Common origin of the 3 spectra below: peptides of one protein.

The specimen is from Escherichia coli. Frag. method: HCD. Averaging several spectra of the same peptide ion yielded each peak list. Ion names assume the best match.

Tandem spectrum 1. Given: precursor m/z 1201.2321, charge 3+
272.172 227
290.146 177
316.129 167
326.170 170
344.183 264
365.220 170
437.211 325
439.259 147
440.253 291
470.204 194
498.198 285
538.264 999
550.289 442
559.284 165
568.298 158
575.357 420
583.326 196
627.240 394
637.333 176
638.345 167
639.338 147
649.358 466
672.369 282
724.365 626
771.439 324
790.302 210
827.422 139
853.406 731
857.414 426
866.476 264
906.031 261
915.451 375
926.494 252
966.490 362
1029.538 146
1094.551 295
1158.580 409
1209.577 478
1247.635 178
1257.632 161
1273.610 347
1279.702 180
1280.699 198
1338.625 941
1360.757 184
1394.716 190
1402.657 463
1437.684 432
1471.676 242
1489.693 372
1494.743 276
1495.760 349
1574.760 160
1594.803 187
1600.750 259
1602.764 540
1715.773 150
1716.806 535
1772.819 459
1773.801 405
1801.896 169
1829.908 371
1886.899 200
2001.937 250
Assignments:
* 290.15 = y2
* 326.17 = b3
* 344.18 = TLE internal
* 437.21 = y3
* 439.26 = b4
* 538.26 = y4
* 550.29 = b5-18
* 568.30 = b5
* 637.33 = y5
* 639.34 = b6
* 724.37 = y6
* 853.41 = y7
* 866.48 = b8
* 915.45 = b16^2
* 966.49 = y8
* 1029.54 = b9
* 1094.55 = y9
* 1158.58 = b10
* 1209.58 = y10
* 1273.61 = b11
* 1338.63 = y11
* 1402.66 = b12
* 1437.68 = y12
* 1471.68 = b13-18
* 1489.69 = b13
* 1574.76 = a14
* 1600.75 = y13
* 1602.76 = b14
* 1715.77 = y14
* 1716.81 = b15
* 1772.82 = y15
* 1773.80 = y15 isotope
* 1801.90 = a16
* 1829.91 = b16
* 1886.90 = b17
* 2001.94 = b18
Rank 1: E(-18.01)ITLEAARYEDESLNLGDYVEDQIESVTFDR (secure, 99%)

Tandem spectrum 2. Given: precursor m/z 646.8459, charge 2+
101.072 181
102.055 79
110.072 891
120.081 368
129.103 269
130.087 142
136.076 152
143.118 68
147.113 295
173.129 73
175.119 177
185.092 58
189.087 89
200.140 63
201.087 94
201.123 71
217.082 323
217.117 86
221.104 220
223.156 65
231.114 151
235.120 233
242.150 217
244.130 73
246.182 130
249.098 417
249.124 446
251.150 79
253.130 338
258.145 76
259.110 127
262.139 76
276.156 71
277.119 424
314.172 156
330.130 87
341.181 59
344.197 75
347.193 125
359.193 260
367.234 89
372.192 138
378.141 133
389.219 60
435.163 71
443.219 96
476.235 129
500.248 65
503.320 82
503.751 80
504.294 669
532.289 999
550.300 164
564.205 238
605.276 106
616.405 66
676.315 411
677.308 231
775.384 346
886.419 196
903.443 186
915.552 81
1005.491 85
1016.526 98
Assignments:
* 102.06 = E immonium
* 110.07 = H immonium
* 129.10 = y1-18
* 130.09 = y1-17
* 147.11 = y1
* 221.10 = a2
* 246.18 = y2
* 249.10 = b2
* 258.15 = TGV internal
* 378.14 = b3
* 435.16 = b4
* 503.32 = y5
* 564.21 = b5
* 616.41 = y6
* 915.55 = y9
Rank 1: E(-18.01)HEGEIITGVVK (secure, 99%)

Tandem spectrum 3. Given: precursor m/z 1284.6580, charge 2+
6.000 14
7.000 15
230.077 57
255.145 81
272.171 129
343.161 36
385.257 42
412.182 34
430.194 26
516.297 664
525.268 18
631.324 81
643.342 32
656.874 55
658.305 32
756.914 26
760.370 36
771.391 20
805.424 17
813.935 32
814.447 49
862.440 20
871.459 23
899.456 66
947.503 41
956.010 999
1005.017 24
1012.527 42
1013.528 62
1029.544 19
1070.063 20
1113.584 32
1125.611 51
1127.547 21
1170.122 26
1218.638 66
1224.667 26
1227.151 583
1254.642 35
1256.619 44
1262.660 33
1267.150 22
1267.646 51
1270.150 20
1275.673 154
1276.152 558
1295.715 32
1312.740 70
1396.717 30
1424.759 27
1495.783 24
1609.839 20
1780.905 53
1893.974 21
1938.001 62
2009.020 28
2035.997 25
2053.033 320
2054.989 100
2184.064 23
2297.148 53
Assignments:
* 230.08 = b2
* 255.15 = y2-17
* 272.17 = y2
* 343.16 = b3
* 385.26 = y3
* 412.18 = b4-18
* 430.19 = b4
* 516.30 = y4
* 525.27 = b5-18
* 631.32 = y5
* 656.87 = y11^2
* 658.31 = b6
* 756.91 = y13^2
* 760.37 = y6
* 771.39 = b7
* 805.42 = y14-17^2
* 813.94 = y14^2
* 814.45 = y14^2 isotope
* 862.44 = y15-17^2
* 899.46 = y16^2
* 947.50 = y17-17^2
* 956.01 = y17^2
* 1005.02 = y18-17^2
* 1012.53 = y8-17
* 1013.53 = y18^2
* 1029.54 = y8
* 1070.06 = y19^2
* 1113.58 = y20^2
* 1125.61 = y9-17
* 1127.55 = b11
* 1170.12 = y21^2
* 1218.64 = y22-17^2
* 1224.67 = y10-17
* 1227.15 = y22^2
* 1276.15 = prec-17^2
* 1295.72 = y11-17
* 1312.74 = y11
* 1424.76 = y12-17
* 1495.78 = y13-17
* 1609.84 = y14-17
* 1780.91 = y16-17
* 1893.97 = y17-17
* 1938.00 = b18
* 2009.02 = y18-17
* 2036.00 = b19-17
* 2053.03 = b19
* 2184.06 = b20
* 2297.15 = b21
Rank 1: DNISLDLGNNAEAVILREDMLPR (secure, 99%)

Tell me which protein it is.
Transcription termination/antitermination protein NusA (nusA, P0AFF6).

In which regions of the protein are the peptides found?
EITLEAARYEDESLNLGDYVEDQIESVTFDR (74-104), EHEGEIITGVVK (132-143), DNISLDLGNNAEAVILREDMLPR (148-170).

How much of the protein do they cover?
Coverage by residue: 66 of 495 (13%).